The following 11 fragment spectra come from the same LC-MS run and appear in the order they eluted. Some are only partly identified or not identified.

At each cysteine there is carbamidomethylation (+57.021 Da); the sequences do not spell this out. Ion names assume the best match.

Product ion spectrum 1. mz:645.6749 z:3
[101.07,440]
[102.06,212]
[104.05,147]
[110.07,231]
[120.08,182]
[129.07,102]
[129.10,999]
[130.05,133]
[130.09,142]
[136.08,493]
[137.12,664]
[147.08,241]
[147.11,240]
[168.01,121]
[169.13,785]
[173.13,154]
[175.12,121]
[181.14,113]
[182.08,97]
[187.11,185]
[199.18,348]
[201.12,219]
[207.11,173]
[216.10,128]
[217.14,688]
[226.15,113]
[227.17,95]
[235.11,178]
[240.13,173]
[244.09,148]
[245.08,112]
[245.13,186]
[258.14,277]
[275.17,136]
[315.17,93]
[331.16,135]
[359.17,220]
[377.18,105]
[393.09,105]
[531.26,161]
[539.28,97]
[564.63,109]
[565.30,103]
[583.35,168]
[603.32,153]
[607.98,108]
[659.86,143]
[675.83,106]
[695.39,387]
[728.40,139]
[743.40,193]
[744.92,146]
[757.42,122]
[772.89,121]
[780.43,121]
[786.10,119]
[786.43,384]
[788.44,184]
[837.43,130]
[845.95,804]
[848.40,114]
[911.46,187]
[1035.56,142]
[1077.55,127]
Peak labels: {"y(1)": 147.11, "y(2)": 275.17, "y(11)": 1077.55, "y(11) 2+": 539.28, "y(12) 2+": 603.32, "y(13) 2+": 659.86, "y(14) 2+": 695.39, "y(15) 2+": 744.92, "y(16) 2+": 788.44, "y(17) 2+": 845.95, "y(18) 2+": 911.46, "y(18) 3+": 607.98, "b(2)": 245.13, "y(1)-H2O": 129.10, "y(1)-NH3": 130.09, "y(2)-NH3": 258.14, "y(17)-NH3 2+": 837.43, "a(2)": 217.14, "GSA internal": 216.10, "MVQ internal": 359.17, "immonium Q": 101.07, "immonium M": 104.05}
Ranking:
  LMDSVALKGGRGSASMVQK (near certain)

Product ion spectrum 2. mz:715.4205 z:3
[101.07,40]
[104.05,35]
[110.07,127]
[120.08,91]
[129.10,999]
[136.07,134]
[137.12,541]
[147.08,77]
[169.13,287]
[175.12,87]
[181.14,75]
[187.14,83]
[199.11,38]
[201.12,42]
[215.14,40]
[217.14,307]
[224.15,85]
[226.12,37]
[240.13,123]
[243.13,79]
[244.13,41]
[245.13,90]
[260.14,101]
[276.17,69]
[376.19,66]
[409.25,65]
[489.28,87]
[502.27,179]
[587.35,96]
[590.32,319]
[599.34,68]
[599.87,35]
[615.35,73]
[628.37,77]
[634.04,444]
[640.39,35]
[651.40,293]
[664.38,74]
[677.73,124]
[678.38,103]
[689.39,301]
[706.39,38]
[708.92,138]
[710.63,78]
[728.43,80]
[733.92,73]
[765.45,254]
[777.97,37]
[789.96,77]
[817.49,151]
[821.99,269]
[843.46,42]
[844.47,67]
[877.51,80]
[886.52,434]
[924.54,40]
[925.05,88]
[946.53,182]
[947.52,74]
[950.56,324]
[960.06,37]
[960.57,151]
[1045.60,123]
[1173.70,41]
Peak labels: {"y(1)": 175.12, "y(3)": 376.19, "y(4)": 489.28, "y(5)": 590.32, "y(6)": 689.39, "y(7)": 817.49, "y(7) 2+": 409.25, "y(8)": 946.53, "y(9)": 1045.60, "y(10)": 1173.70, "y(10) 2+": 587.35, "y(11) 2+": 651.40, "y(12) 2+": 708.92, "y(13) 2+": 765.45, "y(14) 2+": 821.99, "y(15) 2+": 886.52, "y(16) 2+": 950.56, "y(16) 3+": 634.04, "y(17) 3+": 677.73, "b(2)": 245.13, "b(4)": 502.27, "b(5)": 615.35, "b(6)": 728.43, "b(7)": 843.46, "b(10) 2+": 599.87, "b(11) 2+": 664.38, "b(13) 2+": 777.97, "y(15)-H2O 2+": 877.51, "a(2)": 217.14, "TI-CO internal": 187.14, "VT internal": 201.12, "TI internal": 215.14, "EI internal": 243.13, "DK internal": 244.13, "MK internal": 260.14, "immonium M": 104.05}
Ranking:
  LMKEILDKKVEKVTISNR (near certain)

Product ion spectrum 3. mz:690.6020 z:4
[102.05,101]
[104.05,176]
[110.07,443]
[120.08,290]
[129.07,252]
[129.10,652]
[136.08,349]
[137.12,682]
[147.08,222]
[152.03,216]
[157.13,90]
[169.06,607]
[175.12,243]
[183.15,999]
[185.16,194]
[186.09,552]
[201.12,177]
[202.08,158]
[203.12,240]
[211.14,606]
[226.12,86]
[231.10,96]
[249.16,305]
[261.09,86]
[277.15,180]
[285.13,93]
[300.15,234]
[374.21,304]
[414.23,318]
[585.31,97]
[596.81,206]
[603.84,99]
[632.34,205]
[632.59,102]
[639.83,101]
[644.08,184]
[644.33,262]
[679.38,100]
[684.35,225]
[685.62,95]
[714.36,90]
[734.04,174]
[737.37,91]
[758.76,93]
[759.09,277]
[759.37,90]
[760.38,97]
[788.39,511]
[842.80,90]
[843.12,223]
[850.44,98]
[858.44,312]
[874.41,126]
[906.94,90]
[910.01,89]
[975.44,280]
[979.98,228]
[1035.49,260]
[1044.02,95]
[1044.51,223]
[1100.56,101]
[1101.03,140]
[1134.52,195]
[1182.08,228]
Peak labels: {"y(1)": 175.12, "y(3)": 374.21, "y(5)": 585.31, "y(7)": 759.37, "y(8)": 874.41, "y(9)": 975.44, "y(13) 2+": 737.37, "y(17) 2+": 979.98, "y(19) 2+": 1100.56, "y(19) 3+": 734.04, "y(20) 2+": 1182.08, "y(20) 3+": 788.39, "y(22) 3+": 858.44, "y(22) 4+": 644.08, "b(2)": 186.09, "b(18) 2+": 1044.02, "y(18)-NH3 2+": 1035.49, "b(2)-NH3": 169.06, "immonium E": 102.05, "immonium H": 110.07, "immonium F": 120.08, "immonium Y": 136.08, "y(22) 4+ isotope": 644.33, "y(7) isotope": 760.38}
Ranking:
  GQPIYIQFSNHKELKTDSSPNQAR as its M+1 isotope (very likely)

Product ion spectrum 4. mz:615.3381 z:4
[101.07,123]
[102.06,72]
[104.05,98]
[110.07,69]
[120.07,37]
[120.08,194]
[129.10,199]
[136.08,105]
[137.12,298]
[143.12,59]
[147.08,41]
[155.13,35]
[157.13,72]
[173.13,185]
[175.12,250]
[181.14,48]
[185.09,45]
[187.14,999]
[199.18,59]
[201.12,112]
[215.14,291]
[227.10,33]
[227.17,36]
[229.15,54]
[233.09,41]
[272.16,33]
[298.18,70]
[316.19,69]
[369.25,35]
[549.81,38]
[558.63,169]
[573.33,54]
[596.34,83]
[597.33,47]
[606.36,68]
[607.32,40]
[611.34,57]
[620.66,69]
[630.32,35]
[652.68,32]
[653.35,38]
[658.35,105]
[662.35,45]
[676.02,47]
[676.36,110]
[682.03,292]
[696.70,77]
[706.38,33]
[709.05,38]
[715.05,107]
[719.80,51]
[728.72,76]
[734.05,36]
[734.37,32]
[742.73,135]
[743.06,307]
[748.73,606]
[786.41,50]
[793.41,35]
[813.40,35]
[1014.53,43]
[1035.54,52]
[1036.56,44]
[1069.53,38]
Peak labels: {"y(1)": 175.12, "y(10) 2+": 596.34, "y(15) 3+": 558.63, "y(17) 3+": 620.66, "y(18) 3+": 658.35, "y(19) 3+": 682.03, "y(20) 3+": 715.05, "y(21) 3+": 748.73, "b(2)": 215.14, "b(3)": 316.19, "b(3)-H2O": 298.18, "a(2)": 187.14, "TV-CO internal": 173.13, "TV internal": 201.12, "TVA internal": 272.16, "immonium Y": 136.08}
Ranking:
  TITVALADGGRPDNTGRGYVLRR (very likely)

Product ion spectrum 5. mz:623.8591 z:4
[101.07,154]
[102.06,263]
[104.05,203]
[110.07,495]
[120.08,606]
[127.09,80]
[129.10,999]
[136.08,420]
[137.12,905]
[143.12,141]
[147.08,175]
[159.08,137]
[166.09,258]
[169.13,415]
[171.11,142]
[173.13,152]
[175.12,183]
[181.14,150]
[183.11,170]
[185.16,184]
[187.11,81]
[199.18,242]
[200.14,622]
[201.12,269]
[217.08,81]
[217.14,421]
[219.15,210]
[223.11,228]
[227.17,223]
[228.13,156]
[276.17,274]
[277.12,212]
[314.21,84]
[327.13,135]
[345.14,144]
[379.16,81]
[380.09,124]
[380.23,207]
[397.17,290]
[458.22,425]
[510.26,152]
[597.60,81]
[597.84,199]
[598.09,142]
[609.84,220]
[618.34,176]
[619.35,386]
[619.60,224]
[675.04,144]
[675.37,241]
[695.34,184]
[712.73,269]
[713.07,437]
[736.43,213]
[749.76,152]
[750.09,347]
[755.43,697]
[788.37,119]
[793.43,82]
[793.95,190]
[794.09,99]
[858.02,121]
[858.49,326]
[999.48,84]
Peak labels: {"y(1)": 175.12, "y(12) 2+": 736.43, "y(13) 2+": 793.95, "y(15) 3+": 618.34, "y(17) 3+": 675.04, "y(18) 3+": 712.73, "y(19) 3+": 755.43, "b(2)": 228.13, "b(7)-NH3 2+": 380.23, "a(2)": 200.14, "precursor-NH3 4+": 619.35, "immonium Q": 101.07, "immonium E": 102.06, "immonium H": 110.07, "precursor-NH3 4+ isotope": 619.60, "y(17) 3+ isotope": 675.37, "y(18) 3+ isotope": 713.07}
Ranking:
  NIKLGIHEDSQNRKKLSELLR as its M+1 isotope (very likely)

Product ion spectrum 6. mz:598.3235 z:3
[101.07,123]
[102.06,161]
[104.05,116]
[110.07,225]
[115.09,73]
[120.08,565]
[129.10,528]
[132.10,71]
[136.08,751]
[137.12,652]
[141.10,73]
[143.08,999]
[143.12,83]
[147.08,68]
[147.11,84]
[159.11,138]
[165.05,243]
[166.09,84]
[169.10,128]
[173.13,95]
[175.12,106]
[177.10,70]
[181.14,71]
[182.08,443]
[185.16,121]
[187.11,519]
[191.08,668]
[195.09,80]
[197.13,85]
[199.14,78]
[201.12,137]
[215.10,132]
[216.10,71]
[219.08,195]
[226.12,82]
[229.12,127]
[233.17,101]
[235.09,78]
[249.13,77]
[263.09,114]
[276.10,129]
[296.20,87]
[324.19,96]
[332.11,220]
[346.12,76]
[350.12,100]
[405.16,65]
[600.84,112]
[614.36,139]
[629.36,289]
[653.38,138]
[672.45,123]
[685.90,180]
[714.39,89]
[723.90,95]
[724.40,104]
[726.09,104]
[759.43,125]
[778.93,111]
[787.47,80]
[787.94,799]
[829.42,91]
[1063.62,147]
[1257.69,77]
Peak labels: {"y(1)": 147.11, "y(5)": 672.45, "y(6)": 787.47, "y(8)": 1063.62, "y(9) 2+": 600.84, "y(10) 2+": 629.36, "y(11) 2+": 685.90, "y(12) 2+": 759.43, "y(13) 2+": 787.94, "b(2)": 219.08, "b(3)": 276.10, "y(1)-H2O": 129.10, "y(13)-H2O 2+": 778.93, "b(4)-H2O": 405.16, "a(2)": 191.08, "immonium Q": 101.07, "immonium M": 104.05, "immonium H": 110.07, "immonium F": 120.08, "immonium Y": 136.08}
Ranking:
  SMGFIGHYLDQKRLK (near certain)

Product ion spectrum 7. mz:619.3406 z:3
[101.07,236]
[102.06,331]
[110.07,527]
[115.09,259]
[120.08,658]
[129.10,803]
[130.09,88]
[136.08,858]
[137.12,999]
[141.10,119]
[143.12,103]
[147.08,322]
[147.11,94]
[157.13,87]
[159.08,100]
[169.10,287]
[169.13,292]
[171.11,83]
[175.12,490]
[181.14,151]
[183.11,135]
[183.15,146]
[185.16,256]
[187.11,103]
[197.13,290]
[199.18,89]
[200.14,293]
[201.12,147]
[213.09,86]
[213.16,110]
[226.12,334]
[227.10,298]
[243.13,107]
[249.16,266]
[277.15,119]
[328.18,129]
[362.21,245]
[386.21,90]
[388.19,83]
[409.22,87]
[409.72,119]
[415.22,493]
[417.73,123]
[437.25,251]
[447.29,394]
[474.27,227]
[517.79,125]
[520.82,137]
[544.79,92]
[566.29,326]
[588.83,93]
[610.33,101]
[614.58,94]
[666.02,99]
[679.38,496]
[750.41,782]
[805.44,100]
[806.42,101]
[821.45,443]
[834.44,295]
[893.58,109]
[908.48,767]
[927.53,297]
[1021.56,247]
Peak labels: {"y(1)": 175.12, "y(3)": 437.25, "y(4)": 566.29, "y(5)": 679.38, "y(6)": 750.41, "y(7)": 821.45, "y(8)": 908.48, "y(9)": 1021.56, "b(7)": 834.44, "b(7) 2+": 417.73, "b(8) 2+": 474.27, "b(9) 2+": 517.79, "b(11) 2+": 588.83, "b(7)-NH3 2+": 409.22, "b(10)-NH3 2+": 544.79, "immonium Q": 101.07, "immonium E": 102.06, "immonium H": 110.07, "immonium Y": 136.08, "b(7)-NH3 2+ isotope": 409.72}
Ranking:
  KIHTEPQLSAALEYVR as its M+1 isotope (very likely)

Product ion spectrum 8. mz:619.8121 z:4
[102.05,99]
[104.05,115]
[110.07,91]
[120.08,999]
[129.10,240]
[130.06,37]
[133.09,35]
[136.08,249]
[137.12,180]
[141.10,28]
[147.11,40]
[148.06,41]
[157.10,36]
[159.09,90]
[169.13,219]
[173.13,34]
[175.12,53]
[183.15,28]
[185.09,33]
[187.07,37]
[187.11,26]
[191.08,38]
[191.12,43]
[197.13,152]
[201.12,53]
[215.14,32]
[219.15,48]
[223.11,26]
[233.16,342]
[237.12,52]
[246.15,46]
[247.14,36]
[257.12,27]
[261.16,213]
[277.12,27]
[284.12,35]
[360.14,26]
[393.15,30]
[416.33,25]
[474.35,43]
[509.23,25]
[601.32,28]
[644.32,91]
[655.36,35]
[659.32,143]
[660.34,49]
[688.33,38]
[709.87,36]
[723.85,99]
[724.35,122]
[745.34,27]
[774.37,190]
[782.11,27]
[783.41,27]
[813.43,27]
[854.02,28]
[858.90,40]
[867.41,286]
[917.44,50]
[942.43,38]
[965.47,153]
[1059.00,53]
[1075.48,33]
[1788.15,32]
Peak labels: {"y(1)": 175.12, "y(2)": 246.15, "y(5)": 659.32, "y(11) 2+": 688.33, "y(12) 2+": 723.85, "y(13) 2+": 774.37, "y(14) 2+": 867.41, "y(16) 2+": 965.47, "b(2)": 261.16, "a(2)": 233.16, "VG-CO internal": 129.10, "VG internal": 157.10, "PV-CO internal": 169.13, "GE internal": 187.07, "PV internal": 197.13, "FV-CO internal": 219.15, "FV internal": 247.14, "FE internal": 277.12, "GEP internal": 284.12, "immonium E": 102.05, "immonium H": 110.07, "immonium F": 120.08, "immonium Y": 136.08, "immonium W": 159.09, "y(12) 2+ isotope": 724.35}
Ranking:
  LFVGEPVWTAYNRPADHFEAR as its M+1 isotope (very likely)

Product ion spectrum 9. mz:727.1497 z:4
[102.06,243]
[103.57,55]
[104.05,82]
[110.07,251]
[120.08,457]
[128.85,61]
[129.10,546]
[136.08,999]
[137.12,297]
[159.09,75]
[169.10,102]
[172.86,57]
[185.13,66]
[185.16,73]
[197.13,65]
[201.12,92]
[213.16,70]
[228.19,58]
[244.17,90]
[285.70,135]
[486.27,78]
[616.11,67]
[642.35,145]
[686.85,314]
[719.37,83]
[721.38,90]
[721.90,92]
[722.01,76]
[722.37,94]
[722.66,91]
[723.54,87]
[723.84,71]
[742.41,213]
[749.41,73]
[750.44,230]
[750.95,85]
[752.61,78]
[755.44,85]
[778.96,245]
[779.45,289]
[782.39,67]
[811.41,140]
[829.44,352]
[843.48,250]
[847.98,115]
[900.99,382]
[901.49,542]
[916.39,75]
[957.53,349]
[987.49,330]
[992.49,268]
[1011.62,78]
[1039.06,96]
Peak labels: {"y(2)": 244.17, "y(4)": 486.27, "y(6)": 642.35, "y(7)": 755.44, "y(9)": 1011.62, "y(13) 2+": 750.44, "y(14) 2+": 778.96, "y(15) 2+": 843.48, "y(16) 2+": 900.99, "y(17) 2+": 957.53, "y(18) 2+": 1039.06, "b(8)": 742.41, "b(9)": 829.44, "b(10)": 992.49, "y(1)-H2O": 129.10, "precursor-H2O 4+": 722.66, "SL internal": 201.12, "immonium E": 102.06, "immonium F": 120.08, "immonium Y": 136.08, "y(16) 2+ isotope": 901.49}
Ranking:
  KLGGSLADSYLDEGFLLDKKIGVNQPK (very likely)

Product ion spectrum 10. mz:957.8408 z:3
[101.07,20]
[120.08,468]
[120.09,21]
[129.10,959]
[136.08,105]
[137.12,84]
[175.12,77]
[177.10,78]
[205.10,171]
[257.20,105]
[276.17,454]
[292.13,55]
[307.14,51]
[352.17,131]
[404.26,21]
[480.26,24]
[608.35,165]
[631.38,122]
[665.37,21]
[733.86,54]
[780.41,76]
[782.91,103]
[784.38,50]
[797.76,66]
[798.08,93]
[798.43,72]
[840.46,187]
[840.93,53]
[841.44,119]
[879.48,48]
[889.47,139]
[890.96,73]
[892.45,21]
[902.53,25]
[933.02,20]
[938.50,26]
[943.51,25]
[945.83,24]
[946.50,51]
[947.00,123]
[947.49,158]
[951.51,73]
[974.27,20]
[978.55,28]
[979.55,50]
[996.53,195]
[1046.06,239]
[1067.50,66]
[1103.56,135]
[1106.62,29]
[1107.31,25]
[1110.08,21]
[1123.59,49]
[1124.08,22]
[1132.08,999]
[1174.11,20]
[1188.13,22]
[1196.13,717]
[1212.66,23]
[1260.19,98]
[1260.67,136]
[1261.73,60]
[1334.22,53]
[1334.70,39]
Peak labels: {"y(1)": 175.12, "y(10)": 1067.50, "y(13) 2+": 733.86, "y(14) 2+": 784.38, "y(15) 2+": 840.93, "y(17) 2+": 947.00, "y(18) 2+": 996.53, "y(19) 2+": 1046.06, "y(20) 2+": 1103.56, "y(21) 2+": 1132.08, "y(22) 2+": 1196.13, "y(23) 2+": 1260.19, "y(23) 3+": 840.46, "y(25) 3+": 938.50, "b(2)": 205.10, "b(3)": 352.17, "b(4)": 480.26, "b(5)": 608.35, "b(6)": 665.37, "b(7)": 780.41, "b(8)": 879.48, "b(9)": 978.55, "b(16) 2+": 902.53, "b(18) 2+": 979.55, "y(21)-NH3 2+": 1123.59, "a(2)": 177.10, "precursor-H2O 3+": 951.51, "KK internal": 257.20, "FK internal": 276.17, "SGF internal": 292.13, "FKK internal": 404.26, "immonium F": 120.08, "y(17) 2+ isotope": 947.49}
Ranking:
  GFFKKGDVVIVLTGWRPGSGFTNTMR as its M+1 isotope (very likely)

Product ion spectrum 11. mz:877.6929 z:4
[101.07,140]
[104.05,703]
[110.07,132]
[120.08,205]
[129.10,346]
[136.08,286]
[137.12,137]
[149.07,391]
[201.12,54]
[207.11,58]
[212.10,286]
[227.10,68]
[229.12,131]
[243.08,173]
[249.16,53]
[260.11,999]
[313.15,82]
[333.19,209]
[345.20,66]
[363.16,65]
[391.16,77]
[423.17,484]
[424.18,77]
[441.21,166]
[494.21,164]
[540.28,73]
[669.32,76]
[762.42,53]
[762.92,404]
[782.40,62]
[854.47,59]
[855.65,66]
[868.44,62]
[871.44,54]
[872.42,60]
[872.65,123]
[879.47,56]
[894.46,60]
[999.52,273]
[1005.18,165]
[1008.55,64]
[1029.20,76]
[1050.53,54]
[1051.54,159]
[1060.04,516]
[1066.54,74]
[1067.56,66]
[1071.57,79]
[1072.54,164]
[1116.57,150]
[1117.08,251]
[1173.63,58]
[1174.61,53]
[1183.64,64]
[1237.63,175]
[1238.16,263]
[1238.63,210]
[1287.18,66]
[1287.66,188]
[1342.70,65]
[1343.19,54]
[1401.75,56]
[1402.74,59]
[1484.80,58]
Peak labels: {"y(2)": 333.19, "y(17) 2+": 1060.04, "y(18) 2+": 1116.57, "y(20) 2+": 1237.63, "y(21) 2+": 1287.18, "y(23) 2+": 1401.75, "y(25) 3+": 1005.18, "b(2)": 260.11, "b(3)": 423.17, "b(4)": 494.21, "y(1)-H2O": 129.10, "y(17)-NH3 2+": 1051.54, "y(22)-NH3 2+": 1342.70, "b(2)-NH3": 243.08, "VE-CO internal": 201.12, "PN internal": 212.10, "VE internal": 229.12, "PNT internal": 313.15, "QYA internal": 363.16, "PNTQ internal": 441.21, "PNTQV internal": 540.28, "PNTQVE internal": 669.32, "immonium Q": 101.07, "immonium M": 104.05, "immonium H": 110.07, "immonium F": 120.08, "immonium Y": 136.08, "y(18) 2+ isotope": 1117.08}
Ranking:
  MQYAPNTQVEILPQGHESPIFKQFFKDWK as its M+1 isotope (toss-up)
  MQYAPN(deam)TQVEILPQGHESPIFKQFFKDWK (long shot)
  MQYAPNTQ(deam)VEILPQGHESPIFKQFFKDWK (long shot)

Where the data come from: In terms of species, the sample is from Homo sapiens. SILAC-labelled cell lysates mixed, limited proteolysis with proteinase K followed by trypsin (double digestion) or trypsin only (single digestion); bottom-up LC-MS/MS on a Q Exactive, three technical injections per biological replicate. Experimental condition: material: cell lysate; method: SILAC, Q Exactive; silac pair: MCF-10A vs MCF-7. Proteolysis: trypsin. For these spectra the fragmentation method was HCD.